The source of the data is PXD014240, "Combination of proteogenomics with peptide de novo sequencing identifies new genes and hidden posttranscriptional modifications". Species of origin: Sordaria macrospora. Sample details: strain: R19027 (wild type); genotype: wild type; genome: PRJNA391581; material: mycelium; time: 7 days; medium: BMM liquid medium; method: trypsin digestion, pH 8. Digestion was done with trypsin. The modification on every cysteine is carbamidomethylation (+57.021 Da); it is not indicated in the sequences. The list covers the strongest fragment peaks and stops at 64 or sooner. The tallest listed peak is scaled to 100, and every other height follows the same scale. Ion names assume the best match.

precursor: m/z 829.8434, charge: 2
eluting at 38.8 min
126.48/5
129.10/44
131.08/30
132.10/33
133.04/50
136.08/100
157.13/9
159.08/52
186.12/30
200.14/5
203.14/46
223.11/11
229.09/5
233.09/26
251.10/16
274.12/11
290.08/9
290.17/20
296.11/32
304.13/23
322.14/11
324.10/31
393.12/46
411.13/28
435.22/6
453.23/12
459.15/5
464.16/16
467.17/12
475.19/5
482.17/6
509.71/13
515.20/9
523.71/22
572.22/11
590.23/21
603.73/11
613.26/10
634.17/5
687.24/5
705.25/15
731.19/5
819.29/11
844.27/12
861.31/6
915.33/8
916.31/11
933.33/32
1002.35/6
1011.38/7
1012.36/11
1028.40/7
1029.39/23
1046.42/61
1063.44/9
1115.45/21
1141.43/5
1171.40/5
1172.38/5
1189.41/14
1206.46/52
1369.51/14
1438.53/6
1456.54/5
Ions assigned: 132.10 y1 +L | 203.14 y2 +A | 290.17 y3 +S | 453.23 y4 +Y | 613.26 y5 +C | 186.12 b2 +GK | 475.19 b4 +CE | 590.23 b5 +D | 705.25 b6 +D | 819.29 b7 +N | 933.33 b8 +N | 467.17 b8^2 | 1046.42 b9 +L | 523.71 b9^2 | 1206.46 b10 +C | 603.73 b10^2 | 1369.51 b11 +Y | 1456.54 b12 +S | 435.22 y4-H2O | 687.24 b6-H2O | 915.33 b8-H2O | 916.31 b8-NH3 | 1028.40 b9-H2O | 1029.39 b9-NH3 | 515.20 b9-NH3^2 | 1189.41 b10-NH3 | 1438.53 b12-H2O | 131.08 int SA-CO | 159.08 int SA | 223.11 int YS-CO | 229.09 int NN | 233.09 int YS-H2O | 251.10 int YS | 274.12 int LC | 290.08 int CE | 296.11 int CY-CO | 304.13 int YSA-H2O | 322.14 int YSA | 324.10 int CY | 393.12 int CYS-H2O | 411.13 int CYS | 459.15 int DDNN | 482.17 int CYSA | 133.04 imm(C(cam)) | 136.08 imm(Y)
Best match: GKCEDDNNLCYSAL
Match confidence: almost certain
Could also be: -
PTMs: only the fixed ones | Elemental formula: C66H103N19O27S2 | Theoretical neutral mass: 1657.6712 Da | Precursor error: +0.6 ppm | Share of listed intensity explained: 83% | Backbone bonds with an ion: 11 of 13 | Measured neutral mass: 1657.672 Da | Cleavage: one end was not made by the enzyme | Order not shown by the fragments: G1-K2, C3-E4